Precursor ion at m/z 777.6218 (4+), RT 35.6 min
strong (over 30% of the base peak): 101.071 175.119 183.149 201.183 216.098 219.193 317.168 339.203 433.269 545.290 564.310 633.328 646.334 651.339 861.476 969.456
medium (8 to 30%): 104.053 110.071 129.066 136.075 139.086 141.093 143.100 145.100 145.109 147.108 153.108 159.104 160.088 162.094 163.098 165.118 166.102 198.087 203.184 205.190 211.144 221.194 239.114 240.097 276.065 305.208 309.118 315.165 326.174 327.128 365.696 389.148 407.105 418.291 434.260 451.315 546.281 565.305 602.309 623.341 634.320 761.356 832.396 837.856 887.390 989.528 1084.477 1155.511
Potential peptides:
1) [iTRAQ8plex]-QMSPLQQSQVMC[Carbamidomethyl]DLAN[Deamidated]HADTPIC[Carbamidomethyl]R via the M+2 peak, 0.90
Modifications: an iTRAQ 8-plex tag on the N-terminus, carbamidomethylation on C12, deamidation on N16 and carbamidomethylation on C23 | Calculated monoisotopic mass: 3104.4455 Da | Explained intensity: 59% | Bonds covered: 15 of 23 | From protein: Water-soluble carotenoid protein (MAE_18910, B0JWN3) | Measured neutral mass: 3106.458 Da (M+2 peak)
Peak annotations:
175.119  y1
545.290  y4
646.334  y5
761.356  y6
832.396  y7
969.456  y8
1084.477  y9
1155.511  y10
837.856  y14++
887.390  y15++
433.269  b1
564.310  b2
651.339  b3
861.476  b5
989.528  b6
633.328  b3-H2O
634.320  b3-NH3
623.341  a3
183.149  int PL-CO
198.087  int QS-H2O
211.144  int PL
216.098  int QS
276.065  int C[Carbamidomethyl]D
315.165  int SQV
339.203  int PLQ
389.148  int C[Carbamidomethyl]DL
407.105  int MC[Carbamidomethyl]D
101.071  imm(Q)
104.053  imm(M)
110.071  imm(H)

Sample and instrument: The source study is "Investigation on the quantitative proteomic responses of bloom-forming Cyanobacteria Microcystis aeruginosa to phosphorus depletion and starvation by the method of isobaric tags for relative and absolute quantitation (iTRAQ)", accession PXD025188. The sample is from Microcystis aeruginosa. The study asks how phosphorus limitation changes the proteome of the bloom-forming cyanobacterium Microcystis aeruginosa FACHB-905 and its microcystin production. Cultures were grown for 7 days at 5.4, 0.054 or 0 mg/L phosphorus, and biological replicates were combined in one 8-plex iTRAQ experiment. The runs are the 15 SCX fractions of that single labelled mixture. Recorded for this sample: strain: FACHB-905; material: cells; medium: BG-11 with varied phosphorus; time: 7 days; mixed conditions: phosphorus 5.4 mg/L (2 replicates), 0.054 mg/L (3 replicates), 0 mg/L (3 replicates); fraction: SCX fraction 8. The sample was digested using trypsin. The instrument in this experiment was Q Exactive HF; ions were fragmented by HCD.